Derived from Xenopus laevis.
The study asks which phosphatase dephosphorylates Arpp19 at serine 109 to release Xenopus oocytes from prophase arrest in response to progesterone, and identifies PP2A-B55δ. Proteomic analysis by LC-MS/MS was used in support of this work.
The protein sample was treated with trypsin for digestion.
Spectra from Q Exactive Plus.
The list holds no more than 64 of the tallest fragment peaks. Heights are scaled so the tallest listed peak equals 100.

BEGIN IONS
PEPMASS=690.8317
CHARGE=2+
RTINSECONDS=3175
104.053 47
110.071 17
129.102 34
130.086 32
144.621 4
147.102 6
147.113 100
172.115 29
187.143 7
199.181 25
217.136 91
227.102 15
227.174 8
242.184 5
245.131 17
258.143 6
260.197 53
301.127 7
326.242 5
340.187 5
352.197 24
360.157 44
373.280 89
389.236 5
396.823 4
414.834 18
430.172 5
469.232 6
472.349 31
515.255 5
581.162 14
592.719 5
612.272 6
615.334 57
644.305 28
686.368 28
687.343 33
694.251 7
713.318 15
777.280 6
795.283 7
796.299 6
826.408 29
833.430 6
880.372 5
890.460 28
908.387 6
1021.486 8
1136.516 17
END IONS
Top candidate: MLDMGFAPEIEK (near certain)
PTMs: none | Chemical formula: C61H97N13O19S2 | Calculated monoisotopic mass: 1379.6465 Da | Precursor error: +1.7 ppm | Explained intensity: 51% | Cleavages seen: 8 of 11 | Residues whose order the peaks leave open: M1-L2, P8-E9, I10-E11
What each peak is:
- 104.05: immonium M
- 129.10: y1-H2O
- 130.09: y1-NH3
- 147.11: y1
- 217.14: a2
- 227.10: internal PE
- 245.13: b2
- 258.14: y2-H2O
- 340.19: internal PEI
- 360.16: b3
- 389.24: y3
- 615.33: y5
- 686.37: y6
- 833.43: y7
- 890.46: y8
- 1021.49: y9
- 1136.52: y10